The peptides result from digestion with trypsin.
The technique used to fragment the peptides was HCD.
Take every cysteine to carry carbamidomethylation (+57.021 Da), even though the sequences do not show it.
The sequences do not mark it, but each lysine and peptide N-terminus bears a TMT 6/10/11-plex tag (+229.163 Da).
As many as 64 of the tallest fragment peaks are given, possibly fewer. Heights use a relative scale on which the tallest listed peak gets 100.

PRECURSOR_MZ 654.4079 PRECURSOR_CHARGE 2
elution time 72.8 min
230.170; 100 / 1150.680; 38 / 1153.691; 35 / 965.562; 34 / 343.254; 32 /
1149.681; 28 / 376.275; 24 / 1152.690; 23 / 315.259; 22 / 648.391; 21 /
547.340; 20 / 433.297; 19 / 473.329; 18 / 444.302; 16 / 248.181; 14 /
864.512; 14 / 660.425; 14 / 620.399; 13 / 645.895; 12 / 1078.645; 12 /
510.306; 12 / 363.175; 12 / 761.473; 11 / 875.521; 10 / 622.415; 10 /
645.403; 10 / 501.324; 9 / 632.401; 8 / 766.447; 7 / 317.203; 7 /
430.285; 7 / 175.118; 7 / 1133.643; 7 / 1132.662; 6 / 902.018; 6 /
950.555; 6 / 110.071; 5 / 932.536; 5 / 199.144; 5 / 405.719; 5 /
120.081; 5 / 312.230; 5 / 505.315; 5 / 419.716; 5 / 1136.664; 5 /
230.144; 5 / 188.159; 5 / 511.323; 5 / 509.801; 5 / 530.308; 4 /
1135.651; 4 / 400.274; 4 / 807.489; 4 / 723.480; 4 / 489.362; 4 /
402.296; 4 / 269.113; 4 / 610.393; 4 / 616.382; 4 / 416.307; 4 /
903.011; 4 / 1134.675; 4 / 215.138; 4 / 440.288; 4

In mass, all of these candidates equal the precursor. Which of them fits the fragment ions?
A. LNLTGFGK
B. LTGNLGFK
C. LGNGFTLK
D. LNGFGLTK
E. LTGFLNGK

Candidate E. Count of matched b and y ions: 6 for A, 8 for B, 6 for C, 4 for D and 14 for E.

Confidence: almost certain, 99%
Annotated peaks:
m/z 120.081: imm F
m/z 230.170: cleaved tag
m/z 315.259: a1
m/z 343.254: b1
m/z 376.275: y1
m/z 416.307: a2
m/z 433.297: y2
m/z 444.302: b2
m/z 473.329: a3
m/z 501.324: b3
m/z 530.308: y3-NH3
m/z 547.340: y3
m/z 620.399: a4
m/z 645.403: parent-H2O 2+
m/z 645.895: parent-NH3 2+
m/z 648.391: b4
m/z 660.425: y4
m/z 761.473: b5
m/z 807.489: y5
m/z 864.512: y6
m/z 875.521: b6
m/z 932.536: b7
m/z 965.562: y7